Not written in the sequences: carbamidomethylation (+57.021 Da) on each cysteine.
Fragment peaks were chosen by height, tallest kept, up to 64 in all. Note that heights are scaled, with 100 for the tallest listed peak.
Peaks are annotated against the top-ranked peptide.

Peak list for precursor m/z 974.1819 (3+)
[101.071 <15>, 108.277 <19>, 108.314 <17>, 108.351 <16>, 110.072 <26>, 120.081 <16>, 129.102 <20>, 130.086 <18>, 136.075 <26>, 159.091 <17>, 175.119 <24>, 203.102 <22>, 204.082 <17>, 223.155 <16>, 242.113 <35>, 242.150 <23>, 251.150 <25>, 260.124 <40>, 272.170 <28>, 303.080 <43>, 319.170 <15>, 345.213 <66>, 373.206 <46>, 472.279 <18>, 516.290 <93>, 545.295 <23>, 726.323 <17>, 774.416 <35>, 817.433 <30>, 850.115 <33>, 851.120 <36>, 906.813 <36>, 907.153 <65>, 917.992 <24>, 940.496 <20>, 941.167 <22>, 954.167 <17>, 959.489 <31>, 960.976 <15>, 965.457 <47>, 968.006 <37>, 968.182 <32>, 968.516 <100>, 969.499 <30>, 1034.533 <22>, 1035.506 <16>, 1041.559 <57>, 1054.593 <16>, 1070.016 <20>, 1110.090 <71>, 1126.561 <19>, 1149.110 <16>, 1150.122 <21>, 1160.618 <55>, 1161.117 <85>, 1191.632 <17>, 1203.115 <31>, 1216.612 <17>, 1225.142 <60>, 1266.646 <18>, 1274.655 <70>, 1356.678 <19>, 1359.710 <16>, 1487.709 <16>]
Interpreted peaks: 101.071: imm(Q), 110.072: imm(H), 120.081: imm(F), 175.119: y1, 203.102: b2, 223.155: internal-LH-CO, 242.113: b3-H2O, 251.150: internal-LH, 260.124: b3, 345.213: a4, 373.206: b4, 472.279: b5, 516.290: y5, 906.813: y23 3+, 907.153: y23 3+ 13C, 940.496: y24 3+, 959.489: y16-NH3 2+, 968.006: y16 2+, 968.182: precursor-H2O 3+, 968.516: precursor-NH3 3+, 1041.559: y17 2+, 1110.090: y18 2+, 1160.618: y19 2+, 1161.117: y19 2+ 13C, 1203.115: b20 2+, 1216.612: b11-H2O, 1225.142: y20 2+, 1274.655: y21 2+, 1359.710: y23 2+
Peptide: TTGIVETHFTFKNLHFRLFDVGGQR [90%]
Modifications: none; Molecular formula: C134H202N38O36; Calculated mass: 2919.5144 Da; Error: +3.2 ppm; Cleavages seen: 11 of 24; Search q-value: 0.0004; Protein: Guanine nucleotide-binding protein G(o) subunit alpha (GNAO1, P09471)

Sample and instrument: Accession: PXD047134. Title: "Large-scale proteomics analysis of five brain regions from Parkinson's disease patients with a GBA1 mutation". The specimen is from Homo sapiens. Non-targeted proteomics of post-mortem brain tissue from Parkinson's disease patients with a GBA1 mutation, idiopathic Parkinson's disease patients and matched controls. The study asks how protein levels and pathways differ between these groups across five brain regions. Recorded for this sample: material: brain tissue; clinical group: idiopathic Parkinson's disease. Protein cleavage by trypsin. Instrument used: Q Exactive HF. Fragmentation used: HCD.